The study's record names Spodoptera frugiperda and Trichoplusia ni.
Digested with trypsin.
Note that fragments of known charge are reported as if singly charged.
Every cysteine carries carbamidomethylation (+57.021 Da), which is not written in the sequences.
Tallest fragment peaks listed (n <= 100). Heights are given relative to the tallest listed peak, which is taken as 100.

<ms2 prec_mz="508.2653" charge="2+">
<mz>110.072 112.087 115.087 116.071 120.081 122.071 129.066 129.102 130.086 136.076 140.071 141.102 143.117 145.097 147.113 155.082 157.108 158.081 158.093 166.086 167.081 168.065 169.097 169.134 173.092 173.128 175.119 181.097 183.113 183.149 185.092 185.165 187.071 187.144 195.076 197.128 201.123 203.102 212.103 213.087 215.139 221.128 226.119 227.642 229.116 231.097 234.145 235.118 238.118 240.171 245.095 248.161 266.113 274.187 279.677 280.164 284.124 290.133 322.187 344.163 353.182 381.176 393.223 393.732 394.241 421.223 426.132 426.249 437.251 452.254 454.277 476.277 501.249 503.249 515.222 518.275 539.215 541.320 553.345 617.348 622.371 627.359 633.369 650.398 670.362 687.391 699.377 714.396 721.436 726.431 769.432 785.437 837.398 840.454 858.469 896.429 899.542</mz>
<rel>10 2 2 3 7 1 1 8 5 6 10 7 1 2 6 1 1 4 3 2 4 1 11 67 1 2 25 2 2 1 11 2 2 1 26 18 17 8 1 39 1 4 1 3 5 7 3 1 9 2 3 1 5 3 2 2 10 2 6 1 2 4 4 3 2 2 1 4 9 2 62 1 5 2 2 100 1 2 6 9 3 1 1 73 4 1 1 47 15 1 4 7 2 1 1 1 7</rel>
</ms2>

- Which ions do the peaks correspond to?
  {"175.12": "y1", "274.19": "y2", "421.22": "y3", "518.28": "y4", "617.35": "y5", "714.40": "y6", "785.44": "y7", "393.22": "y7^2", "231.10": "b2", "157.11": "y1-H2O", "158.09": "y1-NH3", "454.28": "y4-CH4SO", "501.25": "y4-NH3", "553.35": "y5-CH4SO", "650.40": "y6-CH4SO", "721.44": "y7-CH4SO", "213.09": "b2-H2O", "284.12": "b3-H2O", "381.18": "b4-H2O", "203.10": "a2", "344.16": "int. VPM[Oxidation]", "112.09": "imm(R-NH3)"}

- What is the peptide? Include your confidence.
  ETAPVPM[Oxidation]VR, probability 99%

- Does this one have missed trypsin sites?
  The peptide contains none.